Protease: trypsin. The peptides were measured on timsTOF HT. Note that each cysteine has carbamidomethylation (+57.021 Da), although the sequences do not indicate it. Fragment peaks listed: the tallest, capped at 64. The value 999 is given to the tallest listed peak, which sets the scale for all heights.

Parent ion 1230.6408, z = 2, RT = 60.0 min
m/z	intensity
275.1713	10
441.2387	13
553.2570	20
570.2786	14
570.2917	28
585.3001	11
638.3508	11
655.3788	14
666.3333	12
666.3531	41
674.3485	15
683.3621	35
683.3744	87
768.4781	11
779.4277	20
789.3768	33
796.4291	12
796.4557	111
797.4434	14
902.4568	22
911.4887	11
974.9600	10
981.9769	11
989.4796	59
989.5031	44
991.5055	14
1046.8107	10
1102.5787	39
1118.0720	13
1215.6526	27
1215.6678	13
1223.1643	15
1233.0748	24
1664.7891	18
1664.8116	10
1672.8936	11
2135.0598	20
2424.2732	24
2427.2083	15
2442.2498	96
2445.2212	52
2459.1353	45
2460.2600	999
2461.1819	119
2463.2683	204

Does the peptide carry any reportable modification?
Yes, report deamidation on N8.

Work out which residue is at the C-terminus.
Lysine, symbol K.

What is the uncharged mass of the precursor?
A neutral mass of 2459.267 Da follows from (m/z − 1.00728) × 2.

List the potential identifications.
#1 LNVNELIN(+0.98)GNYLISLDLDNGQK, probability 0.95

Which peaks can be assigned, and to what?
y2 at 275.17, y6 at 674.35, y7 at 789.38, y8 at 902.46, y9 at 989.48, y10 at 1102.58, y11 at 1215.65, y15 at 1664.81, b4 at 441.24, b5 at 570.29, b6 at 683.37, b7 at 796.46, b8 at 911.49, b5-17 at 553.26, b6-17 at 666.35, b7-17 at 779.43, a6 at 655.38, precursor at 2460.26

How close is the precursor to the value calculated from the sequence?
Taking 1230.6345 as the calculated m/z, the error equals +5.1 ppm.